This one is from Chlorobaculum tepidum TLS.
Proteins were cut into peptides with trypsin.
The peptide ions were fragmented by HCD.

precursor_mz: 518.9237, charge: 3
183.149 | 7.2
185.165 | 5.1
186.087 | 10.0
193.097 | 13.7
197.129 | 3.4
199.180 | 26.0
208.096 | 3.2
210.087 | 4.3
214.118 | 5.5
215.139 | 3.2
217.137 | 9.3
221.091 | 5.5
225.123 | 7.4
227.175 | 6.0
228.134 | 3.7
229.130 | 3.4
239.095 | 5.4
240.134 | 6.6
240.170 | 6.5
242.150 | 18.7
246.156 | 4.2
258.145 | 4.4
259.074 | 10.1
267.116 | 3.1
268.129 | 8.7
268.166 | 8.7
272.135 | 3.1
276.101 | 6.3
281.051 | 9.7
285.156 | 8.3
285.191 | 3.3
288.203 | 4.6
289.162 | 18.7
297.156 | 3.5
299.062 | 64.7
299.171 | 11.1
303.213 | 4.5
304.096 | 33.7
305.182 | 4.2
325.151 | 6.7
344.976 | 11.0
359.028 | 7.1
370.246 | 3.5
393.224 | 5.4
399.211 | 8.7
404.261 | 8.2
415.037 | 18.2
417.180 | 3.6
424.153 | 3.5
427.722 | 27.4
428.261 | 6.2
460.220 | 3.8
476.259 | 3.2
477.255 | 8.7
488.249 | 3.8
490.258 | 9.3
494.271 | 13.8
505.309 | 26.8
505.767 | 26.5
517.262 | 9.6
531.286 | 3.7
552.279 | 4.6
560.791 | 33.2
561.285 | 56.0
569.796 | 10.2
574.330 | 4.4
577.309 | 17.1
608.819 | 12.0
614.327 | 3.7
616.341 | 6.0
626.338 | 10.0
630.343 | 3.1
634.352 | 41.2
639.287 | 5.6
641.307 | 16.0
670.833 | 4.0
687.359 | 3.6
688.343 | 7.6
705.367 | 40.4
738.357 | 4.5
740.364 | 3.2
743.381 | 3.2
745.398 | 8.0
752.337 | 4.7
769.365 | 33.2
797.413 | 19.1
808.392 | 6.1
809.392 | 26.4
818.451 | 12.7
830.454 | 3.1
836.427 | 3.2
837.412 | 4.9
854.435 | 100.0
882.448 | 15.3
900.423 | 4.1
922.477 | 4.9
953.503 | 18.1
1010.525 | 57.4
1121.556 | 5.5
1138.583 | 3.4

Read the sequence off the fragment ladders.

With a charge of 3+, the precursor at m/z 518.9237 amounts to 1553.749 Da as a neutral molecule.

y series read C-terminus first; origin at water plus a proton (19.018):
y2 303.213: +284.195 = a gap that could be K + R
y3 404.261: +101.048 = T
y4 505.309: +101.048 = T
y5 634.352: +129.043 = E
y6 797.413: +163.061 = Y
y7 854.435: +57.022 = G
y8 953.503: +99.068 = V
y9 1010.525: +57.022 = G
y10 1138.583: +128.058 = Q
From the final y ion to the whole peptide (MH+): 416.17 = residues not identified by this step

We read the b series from the N-terminus, starting from a proton (1.007):
b? 304.096: +303.089 = residues not identified by this step
b? 417.180: +113.084 = L/I

The steps fix (303.089 Da)LQGVGYETT(284.195 Da), where a mass stands for residues that they leave open. Read L as L or I.

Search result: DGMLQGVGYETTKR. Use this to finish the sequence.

The gap of 303.089 is DGM, calculated 303.089.
The gap of 284.195 is KR, calculated 284.196.
Its calculated mass is 1553.751 Da, and the precursor gives 1553.749.

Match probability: 99%
Identified fragments: 854.435: y7+; 1010.525: y9+; 561.285: y10-NH3++; 634.352: y5+; 304.096: b3+; 560.791: y10-H2O++; 427.722: y7++; 505.309: y4+; 505.767: y9++; 797.413: y6+; 242.150: LQ internal; 953.503: y8+; 193.097: GY-CO internal; 299.171: LQG internal; 569.796: y10++; 186.087: QG internal; 626.338: y11++; 399.211: y6++; 477.255: y8++; 285.156: QGV internal; 404.261: y3+; 276.101: a3+; 616.341: y5-H2O+; 221.091: GY internal; 214.118: GVG internal; 1121.556: y10-NH3+; 837.412: y7-NH3+; 303.213: y2+; 417.180: b4+; 1138.583: y10+; 836.427: y7-H2O+